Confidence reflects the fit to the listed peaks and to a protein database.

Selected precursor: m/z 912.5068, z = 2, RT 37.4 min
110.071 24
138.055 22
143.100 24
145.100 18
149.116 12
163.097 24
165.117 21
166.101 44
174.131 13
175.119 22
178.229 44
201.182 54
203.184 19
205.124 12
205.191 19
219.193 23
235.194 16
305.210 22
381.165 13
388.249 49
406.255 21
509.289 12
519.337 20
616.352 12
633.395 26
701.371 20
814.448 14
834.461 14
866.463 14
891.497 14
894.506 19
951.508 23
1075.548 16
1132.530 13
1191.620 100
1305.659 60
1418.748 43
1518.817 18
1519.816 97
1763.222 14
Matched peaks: 110.07 is H immonium, 175.12 is y1, 305.21 is cleaved tag, 406.26 is b1, 519.34 is b2, 616.35 is b3-NH3, 633.40 is b3, 701.37 is y7, 814.45 is y8, 951.51 is y9, 1191.62 is y11, 1305.66 is y12, 1418.75 is y13
Interpretation: (+304.21)-TLNPE(+14.02)HLGQGGVQR [90%]
Chemical formula: C71[13C]7H130N25[15N]O24
Error: +1.9 ppm
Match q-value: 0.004
From protein: Complement C3 (C3, Q2UVX4)
Position in protein: 945-958
Protein's organism: Bos taurus

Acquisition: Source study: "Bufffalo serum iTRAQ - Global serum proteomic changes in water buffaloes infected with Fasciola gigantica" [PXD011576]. The biological source of the sample is Bos taurus. Experimental condition: material: serum; extract: abundant protein depletion (ProteoMiner), tryptic peptides. Proteins were cut into peptides with trypsin. Mass spectrometer: LTQ Orbitrap. Fragmentation method: HCD.